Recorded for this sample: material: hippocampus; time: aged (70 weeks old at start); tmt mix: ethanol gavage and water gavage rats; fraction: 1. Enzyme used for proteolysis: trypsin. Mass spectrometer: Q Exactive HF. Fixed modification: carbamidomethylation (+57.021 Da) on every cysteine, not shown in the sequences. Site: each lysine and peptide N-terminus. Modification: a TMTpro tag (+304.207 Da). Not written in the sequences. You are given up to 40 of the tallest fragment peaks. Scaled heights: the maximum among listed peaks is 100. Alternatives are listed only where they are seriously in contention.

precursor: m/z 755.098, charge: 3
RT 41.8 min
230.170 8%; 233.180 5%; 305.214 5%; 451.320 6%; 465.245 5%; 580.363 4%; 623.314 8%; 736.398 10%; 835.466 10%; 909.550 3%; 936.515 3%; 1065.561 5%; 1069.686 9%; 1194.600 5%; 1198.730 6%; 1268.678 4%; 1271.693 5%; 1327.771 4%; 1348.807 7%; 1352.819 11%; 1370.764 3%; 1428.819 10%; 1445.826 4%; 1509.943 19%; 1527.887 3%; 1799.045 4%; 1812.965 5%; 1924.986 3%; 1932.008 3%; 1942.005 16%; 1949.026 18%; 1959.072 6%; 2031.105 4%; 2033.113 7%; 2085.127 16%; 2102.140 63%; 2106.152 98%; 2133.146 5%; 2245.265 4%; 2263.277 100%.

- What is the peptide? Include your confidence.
  CGTIVTEEGKEK
Confidence: 99%
Could also be: none

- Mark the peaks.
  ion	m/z
parent	2263.277
b4	736.398
y7	1428.819
b5	835.466
y4	1069.686
b3	623.314
y1	451.320
y5	1198.730
cleaved tag	305.214
b1	465.245
b11	1812.965
b8	1194.600
b7	1065.561
y2	580.363
y6	1327.771
y11	1799.045
b6	936.515
y8	1527.887

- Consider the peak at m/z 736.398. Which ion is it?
  You are looking at b4 at m/z 736.398, which corresponds to the first 4 residues (CGTI), charge 1+.

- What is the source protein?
  Eukaryotic peptide chain release factor subunit 1 (Etf1, Q5U2Q7), residues 97 to 108.